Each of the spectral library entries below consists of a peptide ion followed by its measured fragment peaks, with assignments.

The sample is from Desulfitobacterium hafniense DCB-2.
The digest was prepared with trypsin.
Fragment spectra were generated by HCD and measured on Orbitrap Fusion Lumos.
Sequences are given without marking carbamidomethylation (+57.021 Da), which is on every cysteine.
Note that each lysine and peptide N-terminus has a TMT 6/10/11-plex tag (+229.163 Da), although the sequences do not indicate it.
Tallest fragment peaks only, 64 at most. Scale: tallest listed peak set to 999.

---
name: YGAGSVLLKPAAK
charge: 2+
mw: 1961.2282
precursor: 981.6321
mz: [100.440, 106.189, 112.366, 112.479, 113.735, 119.466, 123.545, 124.470, 133.503, 139.500, 141.687, 147.538, 147.922, 154.745, 158.138, 158.405, 163.369, 167.426, 168.344, 178.252, 180.134, 183.885, 184.330, 208.096, 230.172, 235.601, 262.923, 276.919, 318.265, 322.991, 348.735, 350.606, 450.256, 474.659, 477.017, 615.409, 665.350, 764.424, 807.308, 877.508, 923.107, 972.669, 990.590, 1060.782, 1064.637, 1190.732, 1347.853, 1424.100, 1805.137]
intensity: [134, 144, 134, 158, 165, 150, 166, 187, 158, 215, 164, 151, 156, 164, 197, 175, 186, 172, 166, 585, 174, 168, 174, 195, 993, 191, 199, 200, 199, 210, 232, 222, 213, 229, 235, 999, 308, 745, 235, 606, 237, 549, 370, 233, 243, 223, 313, 251, 276]
ann: [null, null, null, null, null, null, null, null, null, null, null, null, null, null, null, null, null, null, null, null, null, null, null, null, "cleaved tag", null, null, null, null, null, null, null, "b2+", null, null, "y4+", "b5+", "b6+", null, "b7+", null, "y5+", "b8+", null, null, null, "b9+", null, null]
Confidence in the match: high

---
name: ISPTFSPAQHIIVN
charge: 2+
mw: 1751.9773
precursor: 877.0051
mz: [101.072, 110.072, 120.082, 141.103, 169.098, 178.255, 186.125, 220.121, 221.105, 223.157, 230.172, 232.131, 249.100, 251.152, 266.127, 269.163, 273.158, 297.158, 315.262, 343.257, 346.226, 364.237, 379.211, 379.229, 384.191, 389.196, 402.295, 406.223, 413.741, 422.746, 430.291, 431.751, 434.218, 471.273, 480.277, 515.797, 520.244, 547.302, 570.821, 610.381, 625.846, 626.361, 628.393, 634.359, 639.350, 639.844, 648.356, 690.901, 704.899, 729.361, 747.466, 757.452, 775.462, 834.499, 844.484, 862.494, 897.547, 1002.590, 1030.585, 1047.612, 1066.541, 1130.649, 1140.628, 1158.644]
intensity: [27, 632, 36, 28, 41, 34, 78, 29, 62, 107, 95, 22, 27, 74, 21, 18, 19, 183, 67, 114, 51, 41, 23, 32, 35, 18, 18, 39, 18, 88, 153, 44, 39, 34, 21, 38, 22, 30, 18, 32, 33, 99, 137, 98, 40, 28, 263, 55, 60, 19, 87, 21, 257, 80, 137, 729, 19, 94, 399, 126, 18, 220, 23, 999]
ann: ["imm(Q)", "imm(H)", "imm(F)", "int PA-CO", "int PA", null, null, null, null, "int HI-CO", "cleaved tag", "y2+", null, "int HI", "int QH", null, null, "int PAQ", "a1+", "b1+", null, "int HII", "int QHI", null, "int SPAQ", null, "a2+", null, null, null, "b2+", null, "int PAQH", null, null, null, null, "int PAQHI", null, "b4-H2O+", null, null, "b4+", null, "b10-H2O++", "b10-NH3++", "b10++", null, "b11++", null, "a5+", "b5-H2O+", "b5+", "a6+", "b6-H2O+", "b6+", null, "a8+", "b8+", null, null, "a9+", "b9-H2O+", "b9+"]
Confidence in the match: high

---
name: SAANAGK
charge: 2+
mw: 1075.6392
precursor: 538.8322
mz: [100.077, 100.113, 102.169, 110.072, 112.088, 114.092, 114.129, 116.072, 146.083, 157.135, 158.137, 173.130, 173.151, 175.120, 175.158, 176.161, 178.250, 178.256, 188.161, 230.172, 247.199, 248.183, 257.127, 289.210, 315.262, 317.205, 348.212, 360.248, 370.232, 376.279, 388.243, 400.279, 431.286, 433.301, 459.281, 476.309, 504.339, 507.289, 514.323, 529.798, 529.827, 530.319, 532.291, 545.330, 573.325, 601.356, 616.367, 618.383, 629.349, 644.362, 689.421, 701.384, 719.395, 760.406, 760.458, 762.400, 847.490, 884.487, 889.506, 900.517, 901.511, 902.504, 918.529, 919.527]
intensity: [16, 39, 15, 26, 23, 15, 43, 23, 19, 15, 15, 29, 15, 17, 50, 68, 52, 34, 86, 671, 18, 17, 20, 97, 38, 205, 16, 90, 21, 109, 214, 20, 44, 181, 198, 22, 132, 20, 17, 30, 52, 120, 16, 40, 251, 39, 65, 155, 15, 122, 162, 65, 77, 19, 186, 26, 212, 18, 22, 16, 106, 134, 340, 999]
ann: [null, null, null, null, null, null, null, null, null, null, null, null, null, null, null, null, null, null, null, "cleaved tag", null, null, "int AAN", "a1+", null, "b1+", null, "a2+", "b2-H2O+", "y1+", "b2+", null, "a3+", "y2+", "b3+", null, "y3+", null, null, null, "parent-H2O++", "parent-NH3++", null, "a4+", "b4+", "y4-NH3+", "a5+", "y4+", null, "b5+", "y5+", "b6+", null, null, "y6+", null, null, null, null, null, null, null, null, null]
Confidence in the match: high

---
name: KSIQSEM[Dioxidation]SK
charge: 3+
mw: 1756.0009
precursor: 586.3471
mz: [100.113, 110.072, 112.088, 116.072, 136.077, 146.082, 153.156, 173.130, 175.121, 178.252, 186.155, 202.109, 212.696, 217.099, 230.172, 230.180, 238.097, 250.709, 273.214, 280.223, 323.740, 329.757, 330.259, 336.066, 337.738, 376.280, 380.283, 380.784, 444.312, 458.310, 463.311, 502.326, 504.298, 520.634, 521.304, 522.333, 539.693, 554.308, 564.819, 565.351, 566.346, 580.677, 608.303, 626.344, 638.316, 647.863, 700.889, 729.416, 738.409, 755.384, 764.932, 766.372, 791.939, 799.953, 800.454, 801.959, 838.815, 842.420, 913.441, 970.478, 1176.339, 1373.729, 1441.772, 1443.767]
intensity: [96, 134, 77, 135, 123, 89, 85, 174, 167, 834, 109, 78, 73, 121, 999, 95, 80, 83, 133, 106, 172, 133, 251, 79, 117, 320, 165, 230, 110, 114, 109, 108, 85, 86, 93, 96, 80, 100, 96, 90, 90, 226, 87, 148, 118, 136, 102, 107, 84, 92, 100, 220, 139, 189, 419, 494, 84, 220, 97, 136, 94, 105, 135, 109]
ann: [null, null, null, null, null, null, null, null, null, null, null, null, null, null, "cleaved tag", null, null, null, null, null, null, null, null, null, "b2++", "y1+", null, null, null, "b4++", "y2+", null, null, null, null, null, null, null, null, null, "b6++", "parent-NH3+++", null, "y3+", null, "b7++", null, null, null, "y4+", null, null, null, null, null, null, null, "y5+", null, "y6+", null, null, null, null]
Confidence in the match: fairly high

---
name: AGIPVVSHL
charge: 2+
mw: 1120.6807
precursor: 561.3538
mz: [100.077, 100.113, 109.102, 109.938, 110.072, 112.669, 112.672, 113.191, 116.072, 119.597, 119.600, 119.637, 120.082, 135.576, 136.077, 143.119, 144.659, 144.667, 146.083, 146.333, 148.045, 156.078, 165.723, 166.392, 169.099, 169.135, 173.130, 178.249, 178.255, 179.094, 183.370, 184.827, 197.105, 197.130, 207.090, 208.073, 213.089, 223.158, 225.100, 229.171, 230.172, 231.761, 251.153, 269.163, 284.689, 301.210, 356.196, 358.232, 387.216, 443.322, 451.548, 455.265, 471.317, 556.368, 568.370, 639.445, 667.439, 738.513, 766.508, 784.867, 809.475, 825.540, 835.530, 853.542]
intensity: [30, 33, 22, 22, 880, 29, 31, 23, 59, 26, 31, 31, 39, 31, 47, 39, 33, 30, 65, 33, 28, 216, 35, 33, 37, 81, 54, 237, 368, 35, 36, 32, 100, 58, 47, 65, 260, 54, 297, 37, 168, 39, 69, 391, 63, 98, 81, 293, 744, 376, 39, 78, 999, 48, 105, 197, 514, 59, 338, 40, 62, 56, 120, 303]
ann: [null, null, null, null, "imm(H)", null, null, null, null, null, null, null, null, null, null, null, null, null, null, null, null, null, null, null, null, "int PV-CO", null, null, null, null, null, null, "int SH-CO", "int PV", "int SH-H2O", null, null, null, "int SH", null, "cleaved tag", null, "y2-H2O+", "y2+", null, "b1+", "y3+", "b2+", null, "a3+", null, "y4+", "b3+", null, "b4+", "a5+", "b5+", "a6+", "b6+", null, null, null, "b7-H2O+", "b7+"]
Confidence in the match: high